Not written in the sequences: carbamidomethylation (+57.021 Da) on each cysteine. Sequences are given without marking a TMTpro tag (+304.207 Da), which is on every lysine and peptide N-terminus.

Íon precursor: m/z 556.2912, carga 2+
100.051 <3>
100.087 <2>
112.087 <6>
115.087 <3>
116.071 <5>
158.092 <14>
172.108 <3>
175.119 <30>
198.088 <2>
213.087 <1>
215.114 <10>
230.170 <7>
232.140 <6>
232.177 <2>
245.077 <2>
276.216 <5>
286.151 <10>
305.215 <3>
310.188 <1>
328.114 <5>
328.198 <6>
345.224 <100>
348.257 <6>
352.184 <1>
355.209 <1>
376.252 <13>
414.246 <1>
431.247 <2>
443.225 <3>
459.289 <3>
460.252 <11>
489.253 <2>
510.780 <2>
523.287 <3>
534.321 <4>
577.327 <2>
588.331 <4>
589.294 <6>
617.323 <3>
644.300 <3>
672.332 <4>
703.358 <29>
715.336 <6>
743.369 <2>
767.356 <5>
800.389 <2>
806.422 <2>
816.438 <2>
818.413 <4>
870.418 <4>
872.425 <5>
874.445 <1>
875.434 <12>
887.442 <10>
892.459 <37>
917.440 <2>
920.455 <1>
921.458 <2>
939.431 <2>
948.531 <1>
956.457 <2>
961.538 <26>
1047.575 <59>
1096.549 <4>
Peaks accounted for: 175.119 y1, 232.140 y2, 345.224 y3, 460.252 y4, 589.294 y5, 376.252 b1, 523.287 b2, 767.356 b4, 158.092 y1-NH3, 215.114 y2-NH3, 328.198 y3-NH3, 443.225 y4-NH3, 672.332 y6-CH4SO, 459.289 b2-CH4SO, 588.331 b3-CH4SO, 703.358 b4-CH4SO, 816.438 b5-CH4SO, 348.257 a1, 245.077 int(ED), 112.087 R-NH3 immonium, 305.215 intact tag
First choice: AM[Oxidation]EDLGR
Confidence: 99%
Other possibilities: n/a
Modifications: oxidation on M2
Monoisotopic mass: 1110.5664 Da
Precursor mass error: +1.3 ppm
Share of listed intensity explained: 51%
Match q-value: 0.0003
Source protein: Long-chain-fatty-acid--CoA ligase 1 (ACSL1, P33121)
Residues: 250-256
Species: Homo sapiens
Observed mass: 1110.568 Da
Residues the ladder does not order: none

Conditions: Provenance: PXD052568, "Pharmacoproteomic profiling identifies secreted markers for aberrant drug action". Organism(s): Homo sapiens. Sample details: strain: HepaRG. The proteins underwent trypsin digestion.